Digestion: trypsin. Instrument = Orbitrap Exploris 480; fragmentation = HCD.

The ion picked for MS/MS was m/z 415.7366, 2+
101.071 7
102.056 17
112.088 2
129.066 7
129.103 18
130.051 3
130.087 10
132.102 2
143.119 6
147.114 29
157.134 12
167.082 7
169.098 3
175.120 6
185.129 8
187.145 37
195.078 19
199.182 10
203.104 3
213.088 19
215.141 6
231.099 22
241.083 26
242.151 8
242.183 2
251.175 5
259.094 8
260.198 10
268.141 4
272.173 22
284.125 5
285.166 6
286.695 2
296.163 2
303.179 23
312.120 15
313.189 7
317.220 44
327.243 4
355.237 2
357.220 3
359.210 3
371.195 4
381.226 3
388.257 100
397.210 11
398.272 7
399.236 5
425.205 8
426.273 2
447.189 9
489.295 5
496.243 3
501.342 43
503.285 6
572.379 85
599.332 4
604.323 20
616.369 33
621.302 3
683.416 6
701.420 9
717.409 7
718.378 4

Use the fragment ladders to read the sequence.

Precursor m/z = 415.7366, charge = 2+, neutral mass = 829.459 Da.

In the y series, reading runs from the C-terminus and begins at water plus a proton (19.018):
y1 147.114: +128.096 = K
y2 260.198: +113.084 = L/I
y3 317.220: +57.022 = G
y4 388.257: +71.037 = A
y5 501.342: +113.085 = L/I
y6 572.379: +71.037 = A
y7 701.420: +129.041 = E
Subtracting the last y ion from MH+: 129.05 = E

The assignment is EEALAGLK, and calculation gives its mass as 829.455 Da. The mass differences alone cannot distinguish L from I.

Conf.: 0.99
Fragment annotation:
- internal AG-28, 101.071
- a1, 102.056
- internal AG, 129.066
- y1-18, 129.103
- y1-17, 130.087
- y1, 147.114
- internal AL-28, 157.134
- internal AL, 185.129
- a2, 231.099
- b2-18, 241.083
- internal LAG, 242.151
- y5(2+), 251.175
- b2, 259.094
- y2, 260.198
- y6(2+), 286.695
- b3-18, 312.120
- internal ALAG, 313.189
- y3, 317.220
- internal LAGL, 355.237
- y4, 388.257
- b4-18, 425.205
- b5-18, 496.243
- y5, 501.342
- y6, 572.379
- y7-18, 683.416
- y7, 701.420